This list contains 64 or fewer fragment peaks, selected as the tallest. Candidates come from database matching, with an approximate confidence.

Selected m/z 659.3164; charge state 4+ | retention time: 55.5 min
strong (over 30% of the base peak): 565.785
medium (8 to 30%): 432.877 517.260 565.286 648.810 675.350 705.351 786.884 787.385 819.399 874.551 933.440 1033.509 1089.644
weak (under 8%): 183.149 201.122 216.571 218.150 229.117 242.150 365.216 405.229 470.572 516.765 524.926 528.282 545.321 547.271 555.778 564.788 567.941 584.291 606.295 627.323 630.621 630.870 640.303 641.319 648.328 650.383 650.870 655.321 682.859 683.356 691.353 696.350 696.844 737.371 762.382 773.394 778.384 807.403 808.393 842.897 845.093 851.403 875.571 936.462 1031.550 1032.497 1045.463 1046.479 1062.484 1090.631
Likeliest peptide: RPRRQDWDGELYENGSFYFAK
Match probability: 99%
Chemical formula: C119H168N34O35
Monoisotopic mass: 2633.2411 Da
Precursor error: -1.8 ppm
Explained intensity: 39%
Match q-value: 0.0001
Protein's organism: Mus musculus
Neutral mass: 2633.236 Da
Peak identities: 218.150 -> y2 +AK | 365.216 -> y3 +F | 528.282 -> y4 +Y | 675.350 -> y5 +F | 762.382 -> y6 +S | 819.399 -> y7 +G | 933.440 -> y8 +N | 1062.484 -> y9 +E | 405.229 -> b6(2+) | 555.778 -> b8(2+) +WD | 584.291 -> b9(2+) +G | 648.810 -> b10(2+) +E | 432.877 -> b10(3+) | 705.351 -> b11(2+) +L | 470.572 -> b11(3+) | 786.884 -> b12(2+) +Y | 524.926 -> b12(3+) | 851.403 -> b13(2+) +E | 567.941 -> b13(3+) | 201.122 -> y2-17 | 1045.463 -> y9-17 | 547.271 -> b8-17(2+) | 640.303 -> b10-17(2+) | 696.350 -> b11-18(2+) | 696.844 -> b11-17(2+) | 778.384 -> b12-17(2+) | 842.897 -> b13-17(2+) | 787.385 -> b12(2+) 13C

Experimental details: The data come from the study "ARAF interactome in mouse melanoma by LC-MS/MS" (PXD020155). The sample was obtained from Mus musculus. Sample details: strain: NRAS-mutated mouse melanoma cells; material: cultured melanoma cells; medium: HAM F-12 with 10% fetal bovine serum; extract: anti-ARAF immunoprecipitation, on-bead tryptic digest. Peptides were produced with trypsin as the protease. The measurements used Q Exactive HF-X as the mass spectrometer and HCD for fragmentation.